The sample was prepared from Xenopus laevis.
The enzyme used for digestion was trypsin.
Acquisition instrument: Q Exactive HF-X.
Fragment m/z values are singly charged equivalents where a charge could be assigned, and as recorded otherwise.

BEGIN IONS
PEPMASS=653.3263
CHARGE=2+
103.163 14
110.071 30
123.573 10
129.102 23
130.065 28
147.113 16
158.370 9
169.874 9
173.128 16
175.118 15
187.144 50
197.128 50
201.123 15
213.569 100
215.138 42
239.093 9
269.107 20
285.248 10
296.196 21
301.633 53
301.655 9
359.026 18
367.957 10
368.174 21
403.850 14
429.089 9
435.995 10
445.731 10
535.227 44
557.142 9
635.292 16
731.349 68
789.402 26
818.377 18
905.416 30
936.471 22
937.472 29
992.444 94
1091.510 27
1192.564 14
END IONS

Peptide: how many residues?
The peptide has 12 residues.

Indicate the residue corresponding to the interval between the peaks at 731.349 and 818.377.
Subtraction gives 87.028, which matches the residue mass of serine (S) (87.032).

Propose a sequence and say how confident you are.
{"ITVSSSPVC[Carbamidomethyl]NNK": "high"}

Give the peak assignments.
y1-H2O (129.102), y1 (147.113), internal-TV-CO (173.128), a2 (187.144), b2-H2O (197.128), internal-TV (201.123), b2 (215.138), b3-H2O (296.196), y4 (535.227), y6 (731.349), y7 (818.377), y8 (905.416), y9 (992.444), y10 (1091.510), y11 (1192.564)

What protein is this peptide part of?
Kininogen 1 L homeolog precursor (kng1.L, Q5XKA7), residues 354 to 365.